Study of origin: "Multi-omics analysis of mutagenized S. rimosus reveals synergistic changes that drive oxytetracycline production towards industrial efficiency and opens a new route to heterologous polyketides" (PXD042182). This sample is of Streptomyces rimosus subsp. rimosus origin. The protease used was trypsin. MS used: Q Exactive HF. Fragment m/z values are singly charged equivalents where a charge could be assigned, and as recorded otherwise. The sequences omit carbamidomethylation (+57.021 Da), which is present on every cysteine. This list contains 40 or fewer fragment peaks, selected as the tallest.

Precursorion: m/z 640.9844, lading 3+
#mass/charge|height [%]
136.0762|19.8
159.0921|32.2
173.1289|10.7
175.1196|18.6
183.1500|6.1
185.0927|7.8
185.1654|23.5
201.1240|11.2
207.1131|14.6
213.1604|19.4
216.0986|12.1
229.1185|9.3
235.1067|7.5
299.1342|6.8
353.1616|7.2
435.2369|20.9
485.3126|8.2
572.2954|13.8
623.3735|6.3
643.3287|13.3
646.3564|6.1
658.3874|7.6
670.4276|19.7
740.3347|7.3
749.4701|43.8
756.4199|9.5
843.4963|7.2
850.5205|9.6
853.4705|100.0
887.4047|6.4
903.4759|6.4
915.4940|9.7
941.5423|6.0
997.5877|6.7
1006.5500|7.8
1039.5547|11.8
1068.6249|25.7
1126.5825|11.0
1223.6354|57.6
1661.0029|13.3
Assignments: 175.1196: y1 +R; 435.2369: y3 +PY; 572.2954: y4 +H; 643.3287: y5 +A; 756.4199: y6 +L; 853.4705: y7 +P; 1039.5547: y8 +W; 1126.5825: y9 +S; 1223.6354: y10 +P; 235.1067: b2 +FS; 207.1131: a2; 185.0927: internal PS; 216.0986: internal TN; 136.0762: immonium Y; 159.0921: immonium W
Ranked matches:
- FSTNTFPSWPLAHPYR, 99%
PTMs: none
Elemental formula: C92H125N23O23
Mass error: -0.3 ppm
Explained intensity: 55%
Precursor neutral mass: 1919.931 Da
Residues whose order the peaks leave open: F1-S2, T3-F6, P14-Y15